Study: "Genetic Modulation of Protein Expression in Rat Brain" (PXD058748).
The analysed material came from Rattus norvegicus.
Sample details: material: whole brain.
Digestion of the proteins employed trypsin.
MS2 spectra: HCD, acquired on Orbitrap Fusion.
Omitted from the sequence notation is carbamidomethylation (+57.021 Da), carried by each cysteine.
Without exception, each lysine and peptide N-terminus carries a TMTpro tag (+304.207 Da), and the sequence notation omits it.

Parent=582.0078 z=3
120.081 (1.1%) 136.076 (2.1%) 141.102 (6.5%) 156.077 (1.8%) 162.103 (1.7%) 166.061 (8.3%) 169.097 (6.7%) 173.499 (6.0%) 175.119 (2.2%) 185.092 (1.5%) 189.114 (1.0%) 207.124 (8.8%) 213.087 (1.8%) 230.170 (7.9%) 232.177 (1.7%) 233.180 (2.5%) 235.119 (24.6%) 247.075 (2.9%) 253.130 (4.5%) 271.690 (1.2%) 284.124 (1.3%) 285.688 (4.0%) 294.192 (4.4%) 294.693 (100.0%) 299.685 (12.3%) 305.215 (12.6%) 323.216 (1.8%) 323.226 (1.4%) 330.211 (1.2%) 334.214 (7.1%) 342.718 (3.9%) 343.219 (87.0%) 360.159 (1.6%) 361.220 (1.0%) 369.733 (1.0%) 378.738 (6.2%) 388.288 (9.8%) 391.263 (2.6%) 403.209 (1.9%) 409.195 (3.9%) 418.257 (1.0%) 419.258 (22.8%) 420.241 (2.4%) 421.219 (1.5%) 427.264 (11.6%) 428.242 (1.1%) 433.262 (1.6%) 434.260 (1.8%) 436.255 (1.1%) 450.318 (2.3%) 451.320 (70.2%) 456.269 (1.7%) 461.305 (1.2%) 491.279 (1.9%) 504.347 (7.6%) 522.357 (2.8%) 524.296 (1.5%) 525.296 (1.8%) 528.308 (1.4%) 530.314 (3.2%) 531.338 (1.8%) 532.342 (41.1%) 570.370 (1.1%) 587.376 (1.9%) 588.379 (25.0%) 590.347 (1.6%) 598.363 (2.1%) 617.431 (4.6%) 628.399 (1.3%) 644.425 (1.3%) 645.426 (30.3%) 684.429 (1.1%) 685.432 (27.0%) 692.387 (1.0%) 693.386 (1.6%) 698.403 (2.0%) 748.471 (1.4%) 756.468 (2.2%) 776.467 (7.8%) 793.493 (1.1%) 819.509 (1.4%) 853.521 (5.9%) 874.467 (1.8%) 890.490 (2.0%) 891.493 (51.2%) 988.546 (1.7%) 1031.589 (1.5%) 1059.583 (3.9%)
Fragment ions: 451.320 y(1) +K; 588.379 y(2) +H; 294.693 y(2)^2; 685.432 y(3) +P; 343.219 y(3)^2; 756.468 y(4) +A; 378.738 y(4)^2; 853.521 y(5) +P; 427.264 y(5)^2; 419.258 b(1) +N; 532.342 b(2) +L; 645.426 b(3) +L; 776.467 b(4) +M; 891.493 b(5) +D; 988.546 b(6) +P; 1059.583 b(7) +A; 570.370 y(2)-H2O; 628.399 b(3)-NH3; 874.467 b(5)-NH3; 391.263 a(1); 504.347 a(2); 617.431 a(3); 748.471 a(4); 1031.589 a(7); 141.102 PA-CO internal; 169.097 PA internal; 185.092 DP-CO internal; 207.124 PH-CO internal; 213.087 DP internal; 235.119 PH internal; 247.075 MD internal; 284.124 DPA internal; 360.159 LMD internal; 403.209 PAPH internal; 305.215 intact tag
Candidates:
1. NLLMDPAPHK (almost certain)
Modifications: only the fixed ones
Molecular formula: C66[13C]14H132N16[15N]4O20S
Calculated mass: 1742.9999 Da
Share of listed intensity explained: 81%
Bond coverage: 9 of 9
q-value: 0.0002
Protein: Microtubule-associated protein 1S (Map1s, P0C5W1)
Residues: 107-116
Species: Rattus norvegicus
Neutral mass: 1743.002 Da
Stretches of unproven order: none